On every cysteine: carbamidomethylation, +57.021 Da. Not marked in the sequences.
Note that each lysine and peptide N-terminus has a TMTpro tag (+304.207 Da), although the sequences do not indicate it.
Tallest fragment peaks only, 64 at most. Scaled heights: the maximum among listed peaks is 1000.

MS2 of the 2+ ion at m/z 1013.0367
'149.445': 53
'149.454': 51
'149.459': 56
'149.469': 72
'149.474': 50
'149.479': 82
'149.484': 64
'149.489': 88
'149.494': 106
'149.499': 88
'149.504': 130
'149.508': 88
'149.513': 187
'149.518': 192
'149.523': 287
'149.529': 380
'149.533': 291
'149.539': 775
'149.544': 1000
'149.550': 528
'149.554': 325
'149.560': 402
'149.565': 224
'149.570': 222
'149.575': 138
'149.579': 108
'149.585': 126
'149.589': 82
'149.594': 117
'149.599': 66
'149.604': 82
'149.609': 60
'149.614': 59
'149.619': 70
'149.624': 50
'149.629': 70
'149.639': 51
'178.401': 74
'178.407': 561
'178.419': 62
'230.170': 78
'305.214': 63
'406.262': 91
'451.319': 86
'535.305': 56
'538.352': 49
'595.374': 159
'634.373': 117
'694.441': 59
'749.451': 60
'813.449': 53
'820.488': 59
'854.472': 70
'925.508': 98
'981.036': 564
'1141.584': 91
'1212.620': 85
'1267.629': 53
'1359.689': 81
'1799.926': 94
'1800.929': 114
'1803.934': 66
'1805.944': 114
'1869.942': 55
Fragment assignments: 451.319 y_1; 538.352 y_2; 595.374 y_3; 694.441 y_4; 854.472 y_5; 925.508 y_6; 1141.584 y_8; 1212.620 y_9; 1359.689 y_10; 406.262 b_1; 813.449 b_4; 749.451 b_4-CH4SO; 820.488 b_5-CH4SO; 1267.629 b_9-CH4SO; 981.036 parent-CH4SO++; 305.214 intact tag
Sequence: TM(+15.99)LFASEACVGSK (very likely, 90%)
PTMs: oxidation on M2
Theoretical neutral mass: 2024.0568 Da
Matched intensity: 17%
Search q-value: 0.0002
Species: Homo sapiens
Neutral mass: 2024.059 Da
Peptide ends: one end was not made by the enzyme
Stretches of unproven order: M2-L3, S6-E7

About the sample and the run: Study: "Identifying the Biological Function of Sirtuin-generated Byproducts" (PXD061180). Species of origin: Homo sapiens. Experimental condition: strain: HCT116; material: cell lysate; extract: soluble fraction after 48-58 °C heat gradient; multiplexed treatments: water control, O-acetyl-ADP-ribose, ADP-ribose, nicotinamide, NAD, AMP (1 mM each). Protein digestion was performed with trypsin. Measured on Orbitrap Fusion Lumos (HCD).